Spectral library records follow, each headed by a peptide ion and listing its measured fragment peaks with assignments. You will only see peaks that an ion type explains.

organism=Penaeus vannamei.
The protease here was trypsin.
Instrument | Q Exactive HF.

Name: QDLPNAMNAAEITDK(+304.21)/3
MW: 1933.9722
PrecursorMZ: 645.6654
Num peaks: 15
102.055 15 Imm-E
104.053 26 Imm-M
244.092 21 b2
283.139 14 PNA internal
305.209 27 cleaved tag
339.164 12 b3-H2O
357.177 15 b3
451.316 100 y1
566.345 38 y2
599.258 19 PNAMNA internal
622.283 21 b6-NH3
639.308 26 b6
667.390 79 y3
780.467 18 y4
938.409 12 b9-NH3
How sure: 99%

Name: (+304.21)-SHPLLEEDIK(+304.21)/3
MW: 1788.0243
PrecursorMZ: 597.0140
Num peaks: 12
110.071 92 Imm-H
265.154 43 b2++
305.209 37 cleaved tag
313.680 37 b3++
370.222 65 b4++
392.241 35 b1
426.764 26 b5++
451.314 83 y1
501.308 25 a2
511.290 30 b2-H2O
529.300 100 b2
564.398 33 y2
How sure: 99%

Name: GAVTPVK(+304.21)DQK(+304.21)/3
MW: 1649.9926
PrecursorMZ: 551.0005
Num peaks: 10
228.134 46 b3
329.182 28 b4
451.312 40 y1
562.345 18 y2-NH3
563.848 46 y4++
579.372 19 y2
661.910 100 y6++
694.398 28 y3
712.434 19 y7++
744.447 11 PVK(+304.21)D internal
How sure: 99%

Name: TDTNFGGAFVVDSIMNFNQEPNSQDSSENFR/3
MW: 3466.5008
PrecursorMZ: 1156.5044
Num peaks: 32
175.119 19 y1
212.103 19 PN internal
216.098 16 TN internal
217.080 16 b2
234.124 11 NF-CO internal
243.109 11 NQ internal
246.091 10 MN internal
258.107 8 QE internal
262.118 18 NF internal
299.135 8 PNS internal
318.130 8 b3
322.187 15 y2
372.151 9 NQE internal
414.161 8 b4-H2O
436.230 23 y3
542.221 8 PNSQD internal
565.273 10 y4
632.265 9 y11-NH3++
640.778 20 y11++
652.305 16 y5
739.336 45 y6
747.290 15 b8-NH3
764.314 10 b8
854.364 30 y7
894.365 10 b9-NH3
982.424 11 y8
993.435 8 b10-NH3
1069.453 19 y9
1183.497 8 y10
1263.527 14 y11-NH3
1280.550 100 y11
1409.593 14 y12
How sure: 99%